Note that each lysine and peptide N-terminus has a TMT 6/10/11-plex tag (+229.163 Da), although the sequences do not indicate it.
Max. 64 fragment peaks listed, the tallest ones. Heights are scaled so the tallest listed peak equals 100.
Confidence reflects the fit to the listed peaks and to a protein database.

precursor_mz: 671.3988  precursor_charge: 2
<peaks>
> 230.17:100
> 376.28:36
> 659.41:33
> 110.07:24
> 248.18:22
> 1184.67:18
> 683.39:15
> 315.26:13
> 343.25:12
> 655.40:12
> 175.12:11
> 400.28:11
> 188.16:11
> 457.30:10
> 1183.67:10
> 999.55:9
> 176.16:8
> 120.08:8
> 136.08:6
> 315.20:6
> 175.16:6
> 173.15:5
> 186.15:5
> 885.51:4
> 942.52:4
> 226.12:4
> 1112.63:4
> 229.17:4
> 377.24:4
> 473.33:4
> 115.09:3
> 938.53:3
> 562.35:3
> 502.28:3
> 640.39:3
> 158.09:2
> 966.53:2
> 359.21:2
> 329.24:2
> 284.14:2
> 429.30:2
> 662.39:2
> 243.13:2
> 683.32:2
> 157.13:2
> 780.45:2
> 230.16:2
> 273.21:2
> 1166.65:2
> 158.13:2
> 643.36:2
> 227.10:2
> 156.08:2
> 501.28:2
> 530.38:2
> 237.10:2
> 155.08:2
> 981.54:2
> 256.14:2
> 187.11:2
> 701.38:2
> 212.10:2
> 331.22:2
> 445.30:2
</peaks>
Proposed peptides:
* LGGPEPWK - 99%
Modified residues: only the fixed ones
Elemental formula: C58[13C]8H102N12[15N]2O15
Monoisotopic mass: 1340.7858 Da
Share of listed intensity explained: 57%
Cleavages seen: 6 of 7
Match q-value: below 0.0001
Source protein: Chloride channel protein 2 (CLCN2, P51788)
Organism: Homo sapiens
Measured neutral mass: 1340.783 Da
Assigned peaks: {"internal GGP": 212.10, "tag ion": 230.17, "a1": 315.26, "b1": 343.25, "y1": 376.28, "b2": 400.28, "a3": 429.30, "b3": 457.30, "y2": 562.35, "a5": 655.40, "y3": 659.41, "prec-H2O 2+": 662.39, "b5": 683.39, "b6": 780.45, "y5": 885.51, "a7": 938.53, "y6": 942.52, "b7": 966.53, "y7-H2O": 981.54, "y7": 999.55}

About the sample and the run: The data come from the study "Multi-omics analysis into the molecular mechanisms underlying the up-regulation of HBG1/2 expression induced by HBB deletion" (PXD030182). Sampled organism(s): Homo sapiens. Recorded for this sample: strain: HUDEP2; material: cells; mixed conditions: wild type and HBB knockout. Proteolysis: trypsin. Measured on LTQ Orbitrap (HCD).